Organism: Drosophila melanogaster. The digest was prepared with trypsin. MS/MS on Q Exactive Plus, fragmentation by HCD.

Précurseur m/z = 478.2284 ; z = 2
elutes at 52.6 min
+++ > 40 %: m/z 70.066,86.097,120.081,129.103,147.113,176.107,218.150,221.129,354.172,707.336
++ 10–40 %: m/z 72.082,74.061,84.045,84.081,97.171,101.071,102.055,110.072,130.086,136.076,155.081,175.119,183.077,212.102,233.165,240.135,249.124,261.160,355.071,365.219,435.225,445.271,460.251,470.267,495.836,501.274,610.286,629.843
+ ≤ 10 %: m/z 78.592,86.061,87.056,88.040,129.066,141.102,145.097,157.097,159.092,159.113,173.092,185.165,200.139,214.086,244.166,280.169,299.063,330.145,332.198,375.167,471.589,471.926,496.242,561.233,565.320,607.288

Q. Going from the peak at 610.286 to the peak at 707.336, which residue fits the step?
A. The separation is 97.050, consistent with proline (P) at residue mass 97.053.

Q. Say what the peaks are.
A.
147.113 → y1 +K
496.242 → y4 +YGE
610.286 → y5 +N
707.336 → y6 +P
354.172 → y6^2
249.124 → b2 +FT
129.103 → y1-H2O
130.086 → y1-NH3
221.129 → a2
375.167 → int PNY
561.233 → int PNYGE
70.066 → immonium P
74.061 → immonium T
84.045 → immonium E-H2O
84.081 → immonium K-NH3
87.056 → immonium N
102.055 → immonium E
120.081 → immonium F
136.076 → immonium Y

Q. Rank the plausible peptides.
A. FTPNYGEK
Confidence: 95%

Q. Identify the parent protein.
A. RE25260p (CG2396, Q8SXT6), residues 337 to 344.

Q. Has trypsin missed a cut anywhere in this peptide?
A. None.

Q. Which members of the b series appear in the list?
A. b2.

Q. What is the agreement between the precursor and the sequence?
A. Since the calculated m/z is 478.2296, the error works out to -2.6 ppm.